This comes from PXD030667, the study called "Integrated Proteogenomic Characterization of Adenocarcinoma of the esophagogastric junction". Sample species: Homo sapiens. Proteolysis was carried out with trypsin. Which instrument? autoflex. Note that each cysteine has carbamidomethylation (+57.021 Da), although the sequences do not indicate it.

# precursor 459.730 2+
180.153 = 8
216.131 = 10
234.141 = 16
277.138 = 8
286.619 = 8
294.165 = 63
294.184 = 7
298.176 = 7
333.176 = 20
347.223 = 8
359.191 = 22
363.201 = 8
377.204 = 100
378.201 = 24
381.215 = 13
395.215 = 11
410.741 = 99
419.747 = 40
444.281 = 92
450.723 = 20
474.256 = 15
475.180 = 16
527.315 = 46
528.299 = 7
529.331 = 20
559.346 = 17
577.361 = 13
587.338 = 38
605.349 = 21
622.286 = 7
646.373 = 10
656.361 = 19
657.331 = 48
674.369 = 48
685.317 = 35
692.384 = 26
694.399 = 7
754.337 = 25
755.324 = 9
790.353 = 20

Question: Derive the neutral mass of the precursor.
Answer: With 1.00728 as the proton mass, (m/z − 1.00728) × 2 = 917.445 Da.

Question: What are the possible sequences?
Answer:
* RHT(ph)PLSK: high, 99%

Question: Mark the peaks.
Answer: 234.14 y2; 347.22 y3; 444.28 y4; 294.17 b2; 475.18 b3; 286.62 b4++; 685.32 b5; 216.13 y2-H2O; 527.32 y5-H3PO4; 277.14 b2-NH3; 377.20 b3-H3PO4; 474.26 b4-H3PO4; 587.34 b5-H3PO4; 674.37 b6-H3PO4; 754.34 b6-H2O; 755.32 b6-NH3; 410.74 parent-H3PO4++; 450.72 parent-H2O++; 298.18 internal-PLS